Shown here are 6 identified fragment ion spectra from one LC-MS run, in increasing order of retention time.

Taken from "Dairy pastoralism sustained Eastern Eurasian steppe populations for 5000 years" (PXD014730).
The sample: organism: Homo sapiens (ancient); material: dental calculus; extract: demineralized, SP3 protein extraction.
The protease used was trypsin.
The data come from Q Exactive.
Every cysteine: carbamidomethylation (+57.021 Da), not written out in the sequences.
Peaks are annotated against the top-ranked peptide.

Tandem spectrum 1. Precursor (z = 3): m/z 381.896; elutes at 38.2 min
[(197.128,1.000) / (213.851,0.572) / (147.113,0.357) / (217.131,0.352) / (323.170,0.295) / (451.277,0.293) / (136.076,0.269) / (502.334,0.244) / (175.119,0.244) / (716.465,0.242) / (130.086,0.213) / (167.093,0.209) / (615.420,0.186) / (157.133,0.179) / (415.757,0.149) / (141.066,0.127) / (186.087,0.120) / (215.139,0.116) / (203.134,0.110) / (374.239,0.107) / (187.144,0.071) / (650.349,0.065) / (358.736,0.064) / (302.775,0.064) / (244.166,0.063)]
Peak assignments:
mz,ion
147.11,y1
374.24,y3
502.33,y4
615.42,y5
716.47,y6
358.74,y6^2+
415.76,y7^2+
451.28,y8^2+
130.09,y1-NH3
215.14,a2
Best candidate: ELANTIKNIK
Chance of being right: 99%
Order not shown by the fragments: E1-L2, N8-I9

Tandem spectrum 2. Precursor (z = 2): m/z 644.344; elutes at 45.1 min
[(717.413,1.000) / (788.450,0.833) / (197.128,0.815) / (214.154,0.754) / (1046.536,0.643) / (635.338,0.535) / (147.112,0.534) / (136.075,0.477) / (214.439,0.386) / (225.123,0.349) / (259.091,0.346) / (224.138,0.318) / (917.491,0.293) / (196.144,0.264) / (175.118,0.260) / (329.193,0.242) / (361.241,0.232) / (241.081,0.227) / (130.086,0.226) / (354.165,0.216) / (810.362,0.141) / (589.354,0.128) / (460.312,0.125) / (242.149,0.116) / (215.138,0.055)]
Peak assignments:
mz,ion
147.11,y1
361.24,y3
460.31,y4
589.35,y5
717.41,y7
788.45,y8
917.49,y9
1046.54,y10
242.15,b2
130.09,y1-NH3
224.14,b2-H2O
225.12,b2-NH3
354.17,b3-NH3
810.36,b8-H2O
214.15,a2
635.34,parent-H2O^2+
197.13,internal TL-H2O
215.14,internal TL
241.08,internal EE-H2O
259.09,internal EE
Best candidate: QLEEAGAEVTLK
Chance of being right: 99%
Order not shown by the fragments: Q1-L2, G6-A7, T10-L11

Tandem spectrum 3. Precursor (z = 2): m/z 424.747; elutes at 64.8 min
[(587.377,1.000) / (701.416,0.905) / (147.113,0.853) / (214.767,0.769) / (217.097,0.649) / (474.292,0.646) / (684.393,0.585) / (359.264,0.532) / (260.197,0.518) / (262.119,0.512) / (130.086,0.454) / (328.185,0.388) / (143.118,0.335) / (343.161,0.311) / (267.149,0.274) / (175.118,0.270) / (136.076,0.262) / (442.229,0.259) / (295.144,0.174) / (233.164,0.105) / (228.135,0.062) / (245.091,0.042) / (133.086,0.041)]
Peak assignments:
mz,ion
147.11,y1
260.20,y2
359.26,y3
474.29,y4
587.38,y5
701.42,y6
262.12,b2
130.09,y1-NH3
684.39,y6-NH3
245.09,b2-NH3
228.14,internal NI
328.19,internal IDV
343.16,internal NID
442.23,internal NIDV
Best candidate: FNIDVLK
Chance of being right: 99%
Order not shown by the fragments: none

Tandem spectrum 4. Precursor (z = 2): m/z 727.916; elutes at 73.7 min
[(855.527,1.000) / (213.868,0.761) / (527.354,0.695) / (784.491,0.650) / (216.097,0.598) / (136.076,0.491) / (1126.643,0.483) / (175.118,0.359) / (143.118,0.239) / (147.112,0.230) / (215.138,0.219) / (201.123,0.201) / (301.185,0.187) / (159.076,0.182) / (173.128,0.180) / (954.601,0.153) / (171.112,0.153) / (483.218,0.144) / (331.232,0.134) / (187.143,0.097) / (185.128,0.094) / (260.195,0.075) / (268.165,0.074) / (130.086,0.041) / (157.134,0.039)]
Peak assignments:
mz,ion
147.11,y1
260.20,y2
331.23,y3
527.35,y5
784.49,y8
855.53,y9
954.60,y10
1126.64,y12
159.08,b2
216.10,b3
130.09,y1-NH3
483.22,b6-H2O
143.12,internal GL-CO
157.13,internal AL-CO
171.11,internal GL
173.13,internal SL-CO
185.13,internal AL
201.12,internal SL
268.17,internal PVA
Best candidate: TGGLGDVAGSLPVALK
Chance of being right: 99%
Order not shown by the fragments: T1-G2, G5-D6, G9-L11, P12-V13

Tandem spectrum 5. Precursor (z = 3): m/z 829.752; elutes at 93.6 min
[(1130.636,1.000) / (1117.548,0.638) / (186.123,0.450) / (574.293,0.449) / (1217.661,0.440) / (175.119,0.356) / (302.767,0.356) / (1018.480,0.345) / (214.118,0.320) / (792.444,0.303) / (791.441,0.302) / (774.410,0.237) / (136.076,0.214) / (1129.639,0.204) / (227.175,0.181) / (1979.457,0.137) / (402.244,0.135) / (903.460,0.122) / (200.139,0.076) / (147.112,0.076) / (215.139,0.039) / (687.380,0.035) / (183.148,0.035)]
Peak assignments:
mz,ion
175.12,y1
402.24,y3
574.29,y5
687.38,y6
774.41,y7
903.46,y8
1018.48,y9
1117.55,y10
214.12,b2
186.12,a2
227.18,internal II
Best candidate: NVDPEANIIFGTVVDESLGDQVR
Chance of being right: 90%
Order not shown by the fragments: N1-V2, D3-V13, G19-D20, Q21-V22

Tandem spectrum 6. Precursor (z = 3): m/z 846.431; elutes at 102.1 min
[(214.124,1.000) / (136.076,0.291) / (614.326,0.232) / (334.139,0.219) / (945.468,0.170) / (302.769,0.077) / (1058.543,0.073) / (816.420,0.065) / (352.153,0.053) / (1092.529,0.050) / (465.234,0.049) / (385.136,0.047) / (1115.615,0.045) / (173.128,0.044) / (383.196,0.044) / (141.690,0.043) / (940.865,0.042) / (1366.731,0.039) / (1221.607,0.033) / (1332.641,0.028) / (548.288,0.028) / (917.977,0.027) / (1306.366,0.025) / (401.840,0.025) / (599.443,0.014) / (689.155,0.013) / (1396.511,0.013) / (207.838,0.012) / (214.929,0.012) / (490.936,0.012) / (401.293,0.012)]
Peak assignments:
mz,ion
614.33,y6
816.42,y8
945.47,y9
1058.54,y10
1221.61,y11
352.15,b3
465.23,b4
1332.64,y12-NH3
334.14,b3-H2O
385.14,internal DPDG
136.08,Y immonium
Best candidate: STYLIDPDGIIQYIETTPEGVGR
Chance of being right: 90%
Order not shown by the fragments: S1-Y3, I5-Q12, P18-R23